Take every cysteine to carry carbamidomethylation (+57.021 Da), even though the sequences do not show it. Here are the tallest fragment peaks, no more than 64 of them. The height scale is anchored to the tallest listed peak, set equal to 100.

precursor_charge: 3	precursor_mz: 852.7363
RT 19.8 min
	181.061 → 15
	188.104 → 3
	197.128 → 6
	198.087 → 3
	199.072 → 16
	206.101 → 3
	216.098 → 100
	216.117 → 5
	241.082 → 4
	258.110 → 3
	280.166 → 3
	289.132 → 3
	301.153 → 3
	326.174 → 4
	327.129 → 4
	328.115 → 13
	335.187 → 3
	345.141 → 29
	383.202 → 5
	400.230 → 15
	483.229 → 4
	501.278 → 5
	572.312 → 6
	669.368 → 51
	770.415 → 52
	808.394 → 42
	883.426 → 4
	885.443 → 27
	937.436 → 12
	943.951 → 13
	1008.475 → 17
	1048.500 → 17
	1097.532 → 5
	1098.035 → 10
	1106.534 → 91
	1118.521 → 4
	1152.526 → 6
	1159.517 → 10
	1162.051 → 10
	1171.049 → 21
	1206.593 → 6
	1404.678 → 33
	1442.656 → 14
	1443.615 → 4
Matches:
- SQEPVEGRPGDPTSAYDTPATPQR | very strong
Modified residues: none; Elemental formula: C107H166N32O41; Precursor mass error: -0.7 ppm; Explained intensity: 82%; Protein: Lipoprotein (MXAN_0857, Q1DE05); Residues whose order the peaks leave open: S1-Q2, P4-V5, G7-R8, P9-D11, P12-A15, P22-R24
Identified fragments: 216.098 b2 | 1106.534 y21^2 | 770.415 y7 | 669.368 y6 | 1404.678 y13 | 345.141 b3 | 885.443 y8 | 1171.049 y22^2 | 1008.475 y19^2 | 1048.500 y9 | 199.072 b2-NH3 | 400.230 y3 | 943.951 y18^2 | 328.115 b3-NH3 | 1162.051 y22-H2O^2 | 1098.035 y21-H2O^2 iso1 | 572.312 y5 | 1152.526 b11 | 197.128 int(PV) | 1097.532 y21-H2O^2 | 501.278 y4 | 383.202 y3-NH3 | 883.426 b8 | 1118.521 b22-H2O^2 | 326.174 int(EPV) | 327.129 b3-H2O | 335.187 y6^2 | 198.087 b2-H2O | 188.104 a2 | 258.110 int(QE)

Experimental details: The sample is from Myxococcus xanthus DK 1622. Sample conditions: strain: DK1622 derivative. Cleavage enzyme: trypsin. Measurements were performed with Q Exactive as the instrument.